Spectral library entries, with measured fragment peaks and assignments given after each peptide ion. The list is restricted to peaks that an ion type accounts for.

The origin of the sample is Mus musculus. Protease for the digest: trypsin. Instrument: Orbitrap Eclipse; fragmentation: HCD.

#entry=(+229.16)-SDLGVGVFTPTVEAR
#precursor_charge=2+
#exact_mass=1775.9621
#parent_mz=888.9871
| Product m/z | Relative | annotation |
| :--- | :--- | :--- |
| 120.081 | 16 | Imm-F |
| 158.092 | 4 | y1-NH3 |
| 175.119 | 17 | y1 |
| 229.129 | 3 | y2-NH3 |
| 230.170 | 100 | cleaved tag |
| 246.156 | 16 | y2 |
| 289.207 | 6 | a1 |
| 317.202 | 7 | b1 |
| 427.217 | 3 | internal PTVE |
| 432.229 | 30 | b2 |
| 517.318 | 3 | a3 |
| 545.312 | 7 | b3 |
| 602.333 | 17 | b4 |
| 672.366 | 6 | y6 |
| 673.406 | 6 | a5 |
| 701.399 | 8 | b5 |
| 758.423 | 17 | b6 |
| 829.495 | 4 | a7 |
| 857.490 | 10 | b7 |
| 1004.556 | 4 | b8 |
| 1076.571 | 7 | y10 |
| 1232.658 | 5 | y12 |
| 1345.740 | 9 | y13 |
//
P(correct): 99%

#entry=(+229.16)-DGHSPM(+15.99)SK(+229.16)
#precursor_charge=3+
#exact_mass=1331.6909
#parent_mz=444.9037
| Product m/z | Relative | annotation |
| :--- | :--- | :--- |
| 110.072 | 47 | Imm-H |
| 167.093 | 4 | internal GH-CO |
| 195.088 | 5 | internal GH |
| 223.152 | 5 | y2-H2O(2+) |
| 230.170 | 45 | cleaved tag |
| 245.096 | 7 | internal PM(+15.99) |
| 270.143 | 35 | b3(2+) |
| 282.120 | 3 | internal GHS |
| 304.654 | 10 | b4-H2O(2+) |
| 313.659 | 17 | b4(2+) |
| 317.203 | 4 | a1 |
| 322.203 | 11 | y4-CH4SO(2+) |
| 345.198 | 46 | b1 |
| 353.180 | 5 | b5-H2O(2+) |
| 354.202 | 9 | y4(2+) |
| 362.185 | 4 | b5(2+) |
| 374.224 | 23 | a2 |
| 376.276 | 38 | y1 |
| 402.219 | 100 | b2 |
| 463.308 | 93 | y2 |
| 511.283 | 61 | a3 |
| 539.278 | 44 | b3 |
| 546.346 | 88 | y3-CH4SO |
| 592.334 | 5 | y3-H2O |
| 598.316 | 24 | a4 |
| 608.300 | 11 | b4-H2O |
| 610.344 | 17 | y3 |
| 626.310 | 18 | b4 |
| 643.398 | 37 | y4-CH4SO |
| 707.397 | 3 | y4 |
| 730.431 | 4 | y5-CH4SO |
//
P(correct): 99%

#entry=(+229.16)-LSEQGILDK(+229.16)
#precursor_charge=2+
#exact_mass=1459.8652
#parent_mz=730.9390
| Product m/z | Relative | annotation |
| :--- | :--- | :--- |
| 230.170 | 100 | cleaved tag |
| 299.171 | 2 | internal QGI |
| 315.259 | 22 | a1 |
| 343.254 | 22 | b1 |
| 376.275 | 56 | y1 |
| 402.161 | 3 | internal SEQG |
| 402.291 | 4 | a2 |
| 430.286 | 15 | b2 |
| 491.302 | 13 | y2 |
| 531.333 | 11 | a3 |
| 559.328 | 19 | b3 |
| 604.386 | 18 | y3 |
| 659.392 | 7 | a4 |
| 687.387 | 14 | b4 |
| 716.413 | 3 | a5 |
| 717.471 | 3 | y4 |
| 721.935 | 3 | parent-H2O(2+) |
| 722.427 | 2 | parent-NH3(2+) |
| 744.408 | 24 | b5 |
| 774.491 | 14 | y5 |
| 829.497 | 13 | a6 |
| 857.492 | 17 | b6 |
| 885.523 | 4 | y6-NH3 |
| 902.550 | 6 | y6 |
| 970.575 | 7 | b7 |
| 1013.584 | 2 | y7-H2O |
| 1031.592 | 4 | y7 |
| 1085.602 | 22 | b8 |
| 1118.624 | 12 | y8 |
//
P(correct): 99%

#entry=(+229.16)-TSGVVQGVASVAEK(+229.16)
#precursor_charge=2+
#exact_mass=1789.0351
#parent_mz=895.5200
| Product m/z | Relative | annotation |
| :--- | :--- | :--- |
| 228.134 | 5 | internal VQ |
| 230.170 | 100 | cleaved tag |
| 244.129 | 4 | internal SGV |
| 285.155 | 7 | internal VQG |
| 303.223 | 12 | a1 |
| 331.217 | 17 | b1 |
| 376.275 | 36 | y1 |
| 390.254 | 4 | a2 |
| 418.249 | 13 | b2 |
| 447.276 | 6 | a3 |
| 457.260 | 3 | b3-H2O |
| 475.271 | 42 | b3 |
| 505.318 | 11 | y2 |
| 546.344 | 38 | a4 |
| 574.339 | 44 | b4 |
| 576.354 | 18 | y3 |
| 645.412 | 6 | a5 |
| 673.407 | 18 | b5 |
| 675.423 | 5 | y4 |
| 762.454 | 8 | y5 |
| 801.465 | 10 | b6 |
| 802.468 | 10 | b6 M+1 |
| 833.491 | 9 | y6 |
| 858.486 | 13 | b7 |
| 859.489 | 14 | b7 M+1 |
| 929.560 | 4 | a8 |
| 957.555 | 7 | b8 |
| 958.555 | 8 | b8 M+1 |
| 989.580 | 6 | y8 |
| 990.582 | 7 | y8 M+1 |
| 1028.591 | 4 | b9 |
| 1115.624 | 4 | b10 |
//
P(correct): 99%

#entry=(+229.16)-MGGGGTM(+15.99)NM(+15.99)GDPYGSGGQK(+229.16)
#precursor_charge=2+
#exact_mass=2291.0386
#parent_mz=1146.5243
| Product m/z | Relative | annotation |
| :--- | :--- | :--- |
| 230.170 | 100 | cleaved tag |
| 233.128 | 5 | internal PY-CO |
| 261.123 | 3 | internal PY |
| 318.145 | 2 | internal PYG |
| 333.216 | 15 | a1 |
| 361.211 | 15 | b1 |
| 376.276 | 22 | y1 |
| 418.232 | 10 | b2 |
| 447.258 | 3 | a3 |
| 475.253 | 9 | b3 |
| 487.308 | 2 | y2-NH3 |
| 504.280 | 3 | a4 |
| 504.334 | 6 | y2 |
| 532.275 | 8 | b4 |
| 561.302 | 4 | a5 |
| 561.355 | 9 | y3 |
| 589.296 | 10 | b5 |
| 618.377 | 19 | y4 |
| 662.349 | 17 | a6 |
| 690.344 | 15 | b6 |
| 705.409 | 9 | y5 |
| 762.430 | 18 | y6 |
| 773.381 | 5 | b7-CH4SO |
| 887.423 | 10 | b8-CH4SO |
| 925.493 | 6 | y7 |
| 1004.534 | 4 | y8-H2O |
| 1005.519 | 2 | y8-NH3 |
| 1022.546 | 42 | y8 |
| 1194.594 | 2 | y10 |
//
P(correct): 99%

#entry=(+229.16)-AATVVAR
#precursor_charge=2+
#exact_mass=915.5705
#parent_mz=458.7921
| Product m/z | Relative | annotation |
| :--- | :--- | :--- |
| 112.087 | 8 | Imm-R-NH3 |
| 157.108 | 4 | y1-H2O |
| 158.092 | 25 | y1-NH3 |
| 171.113 | 5 | internal VA |
| 173.128 | 5 | internal TV-CO |
| 175.119 | 92 | y1 |
| 201.123 | 5 | internal TV |
| 229.129 | 18 | y2-NH3 |
| 230.170 | 54 | cleaved tag |
| 246.156 | 10 | y2 |
| 273.212 | 13 | a1 |
| 301.207 | 21 | b1 |
| 328.198 | 11 | y3-NH3 |
| 344.249 | 8 | a2 |
| 345.224 | 7 | y3 |
| 372.244 | 29 | b2 |
| 444.293 | 6 | y4 |
| 445.297 | 11 | a3 |
| 455.281 | 19 | b3-H2O |
| 473.292 | 100 | b3 |
| 544.365 | 20 | a4 |
| 545.340 | 6 | y5 |
| 554.350 | 20 | b4-H2O |
| 572.360 | 79 | b4 |
| 616.377 | 14 | y6 |
| 643.433 | 5 | a5 |
| 671.428 | 24 | b5 |
//
P(correct): 99%